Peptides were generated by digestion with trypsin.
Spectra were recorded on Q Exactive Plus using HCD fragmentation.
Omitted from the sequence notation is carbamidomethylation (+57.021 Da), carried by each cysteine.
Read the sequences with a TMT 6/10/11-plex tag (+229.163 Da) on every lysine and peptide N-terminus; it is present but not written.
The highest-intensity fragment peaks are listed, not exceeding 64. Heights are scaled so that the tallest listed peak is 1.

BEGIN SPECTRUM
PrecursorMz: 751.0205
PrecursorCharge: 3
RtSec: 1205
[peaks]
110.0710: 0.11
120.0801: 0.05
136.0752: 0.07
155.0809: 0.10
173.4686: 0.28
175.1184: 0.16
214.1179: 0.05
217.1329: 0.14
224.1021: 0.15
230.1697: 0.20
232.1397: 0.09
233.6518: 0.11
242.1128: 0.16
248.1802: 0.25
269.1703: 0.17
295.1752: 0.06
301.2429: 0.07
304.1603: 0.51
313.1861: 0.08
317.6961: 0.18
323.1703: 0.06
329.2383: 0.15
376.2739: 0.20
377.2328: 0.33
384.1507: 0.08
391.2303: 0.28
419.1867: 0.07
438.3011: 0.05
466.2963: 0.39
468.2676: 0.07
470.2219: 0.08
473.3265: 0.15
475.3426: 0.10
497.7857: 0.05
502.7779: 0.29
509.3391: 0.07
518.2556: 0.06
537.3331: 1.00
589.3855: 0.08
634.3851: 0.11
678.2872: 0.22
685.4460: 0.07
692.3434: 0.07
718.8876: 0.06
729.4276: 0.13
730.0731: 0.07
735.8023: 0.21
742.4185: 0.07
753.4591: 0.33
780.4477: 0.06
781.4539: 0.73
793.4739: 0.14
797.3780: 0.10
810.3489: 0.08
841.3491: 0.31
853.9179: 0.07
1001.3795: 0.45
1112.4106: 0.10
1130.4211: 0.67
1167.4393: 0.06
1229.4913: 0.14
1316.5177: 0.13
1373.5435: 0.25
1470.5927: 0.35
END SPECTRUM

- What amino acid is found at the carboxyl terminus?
  Arginine, symbol R.

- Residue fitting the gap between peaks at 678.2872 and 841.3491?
  For a gap of 163.0619, the match is tyrosine (Y), with residue mass 163.0633.

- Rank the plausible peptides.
  1) VHAPFPGSVECYCVDER: 99%

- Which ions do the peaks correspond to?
  537.3331 [b3] | 781.4539 [b5] | 1130.4211 [y8] | 304.1603 [y2] | 1001.3795 [y7] | 466.2963 [b2] | 1470.5927 [y12] | 753.4591 [a5] | 841.3491 [y6] | 502.7779 [b8-H2O^2] | 391.2303 [b5^2] | 1373.5435 [y11] | 678.2872 [y5] | 735.8023 [y12^2] | 230.1697 [tag ion] | 317.6961 [b4^2] | 269.1703 [b3^2] | 242.1128 [int(PGS)] | 175.1184 [y1] | 329.2383 [b1] | 224.1021 [int(PGS-H2O)] | 1229.4913 [y9] | 1316.5177 [y10] | 233.6518 [b2^2] | 634.3851 [b4] | 110.0710 [imm(H)] | 1112.4106 [y8-H2O] | 155.0809 [int(PG)] | 470.2219 [int(PGSVE)] | 136.0752 [imm(Y)] | 419.1867 [y3] | 509.3391 [a3] | 301.2429 [a1] | 468.2676 [b7^2] | 518.2556 [y4] | 120.0801 [imm(F)] | 438.3011 [a2]

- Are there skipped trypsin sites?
  None.